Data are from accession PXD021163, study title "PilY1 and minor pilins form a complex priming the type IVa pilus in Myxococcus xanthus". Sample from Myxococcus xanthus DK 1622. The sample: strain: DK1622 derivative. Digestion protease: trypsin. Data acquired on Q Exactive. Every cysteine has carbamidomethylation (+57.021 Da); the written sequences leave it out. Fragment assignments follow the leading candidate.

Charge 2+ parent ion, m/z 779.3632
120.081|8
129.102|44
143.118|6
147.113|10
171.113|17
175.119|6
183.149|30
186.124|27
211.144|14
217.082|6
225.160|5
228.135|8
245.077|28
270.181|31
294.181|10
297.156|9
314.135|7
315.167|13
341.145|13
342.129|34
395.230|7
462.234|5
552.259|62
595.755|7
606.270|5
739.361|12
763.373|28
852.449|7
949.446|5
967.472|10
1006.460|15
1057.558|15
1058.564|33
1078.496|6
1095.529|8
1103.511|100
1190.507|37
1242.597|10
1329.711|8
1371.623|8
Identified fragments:
175.119,y1
763.373,y6
1006.460,y9
1103.511,y10
245.077,b2
342.129,b3
217.082,a2
314.135,a3
183.149,internal PL-28
211.144,internal PL
341.145,internal PGGE
120.081,Imm-F
Rank 1: DEPLPGGEPQESFR, 99%
Modifications: none
Theoretical neutral mass: 1556.7107 Da
Error: +0.7 ppm
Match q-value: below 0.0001
Organism: Myxococcus xanthus
Precursor neutral mass: 1556.712 Da
Order not fixed by the main ion series: D1-E2, G6-E8, P9-F13
Probably mixed in: GKEFQDITNETFK/2 at m/z 778.88, with y1 147.113, b2 186.124, y2 294.181, b3 315.167, y3 395.230, b4 462.234, y6 739.361, y7 852.449, y8 967.472, y9 1095.529, y10 1242.597